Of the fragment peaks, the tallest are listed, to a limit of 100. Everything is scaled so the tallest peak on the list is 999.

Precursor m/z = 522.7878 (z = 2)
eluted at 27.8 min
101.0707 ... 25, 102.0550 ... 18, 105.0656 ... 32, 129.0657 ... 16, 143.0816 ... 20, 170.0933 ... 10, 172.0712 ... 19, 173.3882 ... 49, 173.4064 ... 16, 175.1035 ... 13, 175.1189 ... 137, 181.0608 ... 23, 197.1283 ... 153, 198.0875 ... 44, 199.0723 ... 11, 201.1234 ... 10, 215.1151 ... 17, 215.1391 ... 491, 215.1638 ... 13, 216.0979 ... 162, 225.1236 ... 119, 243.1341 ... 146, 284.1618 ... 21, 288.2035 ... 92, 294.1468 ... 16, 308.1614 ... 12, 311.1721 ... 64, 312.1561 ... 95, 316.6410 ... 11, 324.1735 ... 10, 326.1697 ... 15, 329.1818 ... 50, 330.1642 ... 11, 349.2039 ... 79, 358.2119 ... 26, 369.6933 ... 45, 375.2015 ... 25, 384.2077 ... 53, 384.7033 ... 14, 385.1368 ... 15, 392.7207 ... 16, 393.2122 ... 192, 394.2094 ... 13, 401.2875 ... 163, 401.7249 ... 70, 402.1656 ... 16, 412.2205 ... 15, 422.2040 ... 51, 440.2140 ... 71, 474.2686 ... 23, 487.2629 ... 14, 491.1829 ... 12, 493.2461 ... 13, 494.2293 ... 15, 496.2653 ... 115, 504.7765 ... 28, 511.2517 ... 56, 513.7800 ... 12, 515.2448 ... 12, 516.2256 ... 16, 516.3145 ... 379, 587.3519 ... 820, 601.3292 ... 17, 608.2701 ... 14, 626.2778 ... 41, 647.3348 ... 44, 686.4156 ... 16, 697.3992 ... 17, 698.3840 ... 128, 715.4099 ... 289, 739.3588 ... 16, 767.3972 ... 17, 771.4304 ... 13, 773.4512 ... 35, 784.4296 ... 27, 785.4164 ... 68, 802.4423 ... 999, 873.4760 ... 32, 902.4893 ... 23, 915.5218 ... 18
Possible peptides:
- ELSQADLIR	99%
Monoisotopic mass: 1043.5611 Da | Share of listed intensity explained: 81% | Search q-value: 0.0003 | From protein: DUF262 domain-containing protein (FEAC_28740, A0A0D8FQI6) | Protein positions: 210-218
Annotated peaks: 101.0707 = immonium Q, 102.0550 = a1, 175.1189 = y1, 198.0875 = internal SQ-H2O, 201.1234 = internal LS, 215.1391 = a2, 216.0979 = internal SQ, 225.1236 = b2-H2O, 243.1341 = b2, 288.2035 = y2, 311.1721 = internal LSQ-H2O, 312.1561 = b3-H2O, 329.1818 = internal LSQ, 330.1642 = b3, 349.2039 = y6-H2O++, 358.2119 = y6++, 392.7207 = y7-H2O++, 393.2122 = y7-NH3++, 401.2875 = y3, 401.7249 = y7++, 402.1656 = internal SQAD, 440.2140 = b4-H2O, 511.2517 = b5-H2O, 513.7800 = precursor-H2O++, 516.3145 = y4, 587.3519 = y5, 626.2778 = b6-H2O, 697.3992 = y6-H2O, 698.3840 = y6-NH3, 715.4099 = y6, 739.3588 = b7-H2O, 784.4296 = y7-H2O, 785.4164 = y7-NH3, 802.4423 = y7, 915.5218 = y8

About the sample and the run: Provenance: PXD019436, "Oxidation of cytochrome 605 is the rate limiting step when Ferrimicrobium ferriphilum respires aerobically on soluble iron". Origin (species): Ferrimicrobium acidiphilum DSM 19497. Experimental condition: run type: fraction series; strain: DSM 19497; material: cells; fraction: basic reverse phase fraction 05. Protein cleavage by trypsin. Acquisition: HCD on Orbitrap Fusion.